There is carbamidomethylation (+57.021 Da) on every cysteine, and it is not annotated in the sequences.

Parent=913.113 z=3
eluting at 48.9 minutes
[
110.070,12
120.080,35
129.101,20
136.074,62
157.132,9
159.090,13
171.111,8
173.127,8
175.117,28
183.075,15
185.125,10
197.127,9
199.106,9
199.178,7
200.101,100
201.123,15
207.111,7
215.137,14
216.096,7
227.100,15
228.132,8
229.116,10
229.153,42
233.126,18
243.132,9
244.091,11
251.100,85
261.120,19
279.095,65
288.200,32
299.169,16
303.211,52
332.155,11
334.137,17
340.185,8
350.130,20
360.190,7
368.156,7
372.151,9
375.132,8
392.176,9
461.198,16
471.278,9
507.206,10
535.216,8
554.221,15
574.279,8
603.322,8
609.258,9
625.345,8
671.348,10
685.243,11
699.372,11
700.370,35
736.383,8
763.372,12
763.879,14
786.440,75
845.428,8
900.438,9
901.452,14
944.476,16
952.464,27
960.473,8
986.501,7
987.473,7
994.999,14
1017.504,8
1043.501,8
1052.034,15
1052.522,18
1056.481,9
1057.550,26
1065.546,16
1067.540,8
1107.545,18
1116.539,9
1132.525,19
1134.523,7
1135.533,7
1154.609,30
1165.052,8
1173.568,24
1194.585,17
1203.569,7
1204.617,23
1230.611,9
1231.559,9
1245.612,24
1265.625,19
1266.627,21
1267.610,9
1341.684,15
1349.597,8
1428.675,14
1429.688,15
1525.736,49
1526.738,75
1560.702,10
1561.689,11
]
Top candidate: DYIDQNTAQSFLHFGVDPTGLDKR [very strong, 99%]
Molecular formula: C121H181N33O40 | Explained intensity: 35% | Bond coverage: 13 of 23 | Order not shown by the fragments: D1-Y2, A8-L12, G15-V16, P18-D22
Peak assignments:
  110.070 Imm-H
  120.080 Imm-F
  136.074 Imm-Y
  175.117 y1
  251.100 a2
  279.095 b2
  303.211 y2
  392.176 b3
  507.206 b4
  671.348 y12²⁺
  786.440 y7
  900.438 y16-NH3²⁺
  901.452 y8
  944.476 y17²⁺
  986.501 y18-NH3²⁺
  994.999 y18²⁺
  1043.501 y19-NH3²⁺
  1052.034 y19²⁺
  1057.550 y10
  1107.545 y20-NH3²⁺
  1165.052 y21-NH3²⁺
  1173.568 y21²⁺
  1204.617 y11
  1341.684 y12

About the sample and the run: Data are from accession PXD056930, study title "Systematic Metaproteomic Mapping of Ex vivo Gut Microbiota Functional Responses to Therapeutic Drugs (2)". Conditions of this sample: organism: human gut metagenome; material: feces (ex vivo cultured gut microbiota). Protein cleavage by trypsin. Acquisition: HCD on Orbitrap Exploris 480.